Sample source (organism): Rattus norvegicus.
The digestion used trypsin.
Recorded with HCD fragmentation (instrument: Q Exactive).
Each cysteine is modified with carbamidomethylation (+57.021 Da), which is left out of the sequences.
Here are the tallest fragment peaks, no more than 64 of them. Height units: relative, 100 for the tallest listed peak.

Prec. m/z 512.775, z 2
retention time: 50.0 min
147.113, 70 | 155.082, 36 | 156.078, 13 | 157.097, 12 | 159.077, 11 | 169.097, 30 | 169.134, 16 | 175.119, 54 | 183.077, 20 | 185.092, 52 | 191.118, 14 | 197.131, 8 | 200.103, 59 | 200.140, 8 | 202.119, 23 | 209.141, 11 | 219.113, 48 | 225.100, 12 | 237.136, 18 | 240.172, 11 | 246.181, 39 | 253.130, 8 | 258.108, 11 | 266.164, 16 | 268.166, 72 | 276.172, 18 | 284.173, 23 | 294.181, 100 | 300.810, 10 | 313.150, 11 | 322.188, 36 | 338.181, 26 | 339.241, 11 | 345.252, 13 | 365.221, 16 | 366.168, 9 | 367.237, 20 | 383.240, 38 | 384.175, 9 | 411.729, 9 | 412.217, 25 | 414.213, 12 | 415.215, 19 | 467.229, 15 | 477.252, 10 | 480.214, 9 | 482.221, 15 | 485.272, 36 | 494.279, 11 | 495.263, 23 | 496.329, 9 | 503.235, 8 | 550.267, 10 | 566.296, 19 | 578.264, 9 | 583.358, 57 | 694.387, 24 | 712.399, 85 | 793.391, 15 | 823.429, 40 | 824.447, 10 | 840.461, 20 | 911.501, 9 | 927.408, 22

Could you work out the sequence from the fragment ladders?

The uncharged mass of the precursor at m/z 512.775 (2+) is 1023.535 Da.

From a start of water plus a proton (19.018), the y ions read from the C-terminal end:
y1 147.113: +128.095 = K
y2 246.181: +99.068 = V
y3 383.240: +137.059 = H
y4 496.329: +113.089 = L/I
y5 583.358: +87.029 = S
y6 712.399: +129.041 = E
y7 840.461: +128.062 = Q
y8 911.501: +71.040 = A
Gap between the last y ion and the whole peptide (MH+): 113.04 = A with the terminal +42.01

b series, N-terminal residue first, counted from a proton (1.007):
b2 185.092: +184.085 = a mass that would fit P + S
b3 313.150: +128.058 = Q

Matched to (+42.01)-AAQESLHVK, 1023.535 Da calc. The steps do not tell L from I, so the letters chosen there are not shown by the ladders.

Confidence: 99%
Peak labels: 147.113 y1, 246.181 y2, 383.240 y3, 496.329 y4, 583.358 y5, 712.399 y6, 840.461 y7, 911.501 y8, 185.092 b2, 313.150 b3, 694.387 y6-H2O, 823.429 y7-NH3, 411.729 y7-H2O(2+), 412.217 y7-NH3(2+), 157.097 a2, 338.181 int. SLH